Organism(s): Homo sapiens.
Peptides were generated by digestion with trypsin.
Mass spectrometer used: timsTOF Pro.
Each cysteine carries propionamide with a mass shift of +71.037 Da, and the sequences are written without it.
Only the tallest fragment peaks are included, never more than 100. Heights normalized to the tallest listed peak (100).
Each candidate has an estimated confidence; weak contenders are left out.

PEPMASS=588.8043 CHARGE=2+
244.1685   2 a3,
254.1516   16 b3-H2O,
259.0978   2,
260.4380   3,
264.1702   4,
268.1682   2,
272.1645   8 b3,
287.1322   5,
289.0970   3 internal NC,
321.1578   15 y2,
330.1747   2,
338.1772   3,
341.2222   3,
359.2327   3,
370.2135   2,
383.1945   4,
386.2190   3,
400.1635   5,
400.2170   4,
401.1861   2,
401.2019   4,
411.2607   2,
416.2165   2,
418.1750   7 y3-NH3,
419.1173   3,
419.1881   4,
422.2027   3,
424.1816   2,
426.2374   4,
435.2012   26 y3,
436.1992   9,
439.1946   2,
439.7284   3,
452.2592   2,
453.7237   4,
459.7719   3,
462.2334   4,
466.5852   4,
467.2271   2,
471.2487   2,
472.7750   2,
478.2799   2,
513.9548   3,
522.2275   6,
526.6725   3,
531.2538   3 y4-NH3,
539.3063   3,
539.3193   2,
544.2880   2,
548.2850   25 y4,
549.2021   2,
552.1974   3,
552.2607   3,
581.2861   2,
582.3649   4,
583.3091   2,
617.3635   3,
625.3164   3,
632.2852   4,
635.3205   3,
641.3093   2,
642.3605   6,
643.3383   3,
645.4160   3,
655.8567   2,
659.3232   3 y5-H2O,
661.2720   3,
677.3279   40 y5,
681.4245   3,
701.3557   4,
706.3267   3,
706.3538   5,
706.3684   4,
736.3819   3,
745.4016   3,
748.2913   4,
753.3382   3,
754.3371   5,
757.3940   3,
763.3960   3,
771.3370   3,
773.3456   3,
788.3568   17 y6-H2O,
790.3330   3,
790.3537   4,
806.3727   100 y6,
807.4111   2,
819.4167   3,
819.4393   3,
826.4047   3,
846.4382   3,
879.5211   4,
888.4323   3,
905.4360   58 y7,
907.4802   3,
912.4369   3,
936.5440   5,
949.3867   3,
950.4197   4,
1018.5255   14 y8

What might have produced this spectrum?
{"GTLVEEINCK": "99%"}

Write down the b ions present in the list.
b3.

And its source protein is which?
Microtubule-actin cross-linking factor 1, isoforms 1/2/3/4/5 (MACF1, Q9UPN3), residues 4380 to 4389.

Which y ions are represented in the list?
y2, y3, y4, y5, y6, y7 and y8.